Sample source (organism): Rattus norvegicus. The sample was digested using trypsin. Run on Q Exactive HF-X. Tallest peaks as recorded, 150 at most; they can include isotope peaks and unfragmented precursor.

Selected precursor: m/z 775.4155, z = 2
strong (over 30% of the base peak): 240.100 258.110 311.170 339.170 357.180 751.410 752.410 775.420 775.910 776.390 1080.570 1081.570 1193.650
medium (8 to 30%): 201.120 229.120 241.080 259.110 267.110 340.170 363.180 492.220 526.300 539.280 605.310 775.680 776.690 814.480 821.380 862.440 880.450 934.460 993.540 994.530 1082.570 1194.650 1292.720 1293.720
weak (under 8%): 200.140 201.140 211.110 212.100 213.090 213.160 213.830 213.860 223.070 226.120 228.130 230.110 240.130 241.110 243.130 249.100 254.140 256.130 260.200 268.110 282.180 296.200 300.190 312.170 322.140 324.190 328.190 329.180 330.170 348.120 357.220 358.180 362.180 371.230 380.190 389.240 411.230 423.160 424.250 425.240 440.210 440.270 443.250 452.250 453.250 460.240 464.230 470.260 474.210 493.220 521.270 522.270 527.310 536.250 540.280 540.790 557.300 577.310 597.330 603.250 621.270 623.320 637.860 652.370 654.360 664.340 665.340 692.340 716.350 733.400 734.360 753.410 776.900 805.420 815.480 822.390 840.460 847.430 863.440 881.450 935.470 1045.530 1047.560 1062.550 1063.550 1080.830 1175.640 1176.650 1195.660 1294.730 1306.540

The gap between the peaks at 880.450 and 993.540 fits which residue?
Here the gap is 113.090, a match for leucine or isoleucine (L/I) with its residue mass of 113.084.

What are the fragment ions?
260.200	y2
389.240	y3
526.300	y4
654.360	y5
751.410	y6
880.450	y7
993.540	y8
1080.570	y9
540.790	y9^2
1193.650	y10
597.330	y10^2
1292.720	y11
258.110	b2
357.180	b3
470.260	b4
557.300	b5
371.230	y3-H2O
733.400	y6-H2O
862.440	y7-H2O
1062.550	y9-H2O
1175.640	y10-H2O
637.860	y11-H2O^2
240.100	b2-H2O
241.080	b2-NH3
339.170	b3-H2O
452.250	b4-H2O
539.280	b5-H2O
652.370	b6-H2O
230.110	a2
329.180	a3
775.420	precursor^2
213.160	VL internal
226.120	PQ internal
249.100	HE-H2O internal
267.110	HE internal
282.180	VLS-H2O internal
300.190	VLS internal
363.180	PQH internal
443.250	LSLE internal
492.220	EPQH internal
605.310	PQHEL internal
340.170	b3-H2O M+1
358.180	b3 M+1
453.250	b4-H2O M+1
493.220	EPQH internal M+1
540.280	b5-H2O M+1
752.410	y6 M+1
753.410	y6 M+2
863.440	y7-H2O M+1
881.450	y7 M+1
1063.550	y9-H2O M+1
1081.570	y9 M+1
1082.570	y9 M+2
1176.650	y10-H2O M+1
1194.650	y10 M+1
1195.660	y10 M+2
1293.720	y11 M+1
1294.730	y11 M+2

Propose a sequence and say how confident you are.
EQVLSLEPQHELK
Certainty: 0.99

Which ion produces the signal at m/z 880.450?
The ion y7 gives the peak at m/z 880.450; it corresponds to the last 7 residues (EPQHELK), charge 1+.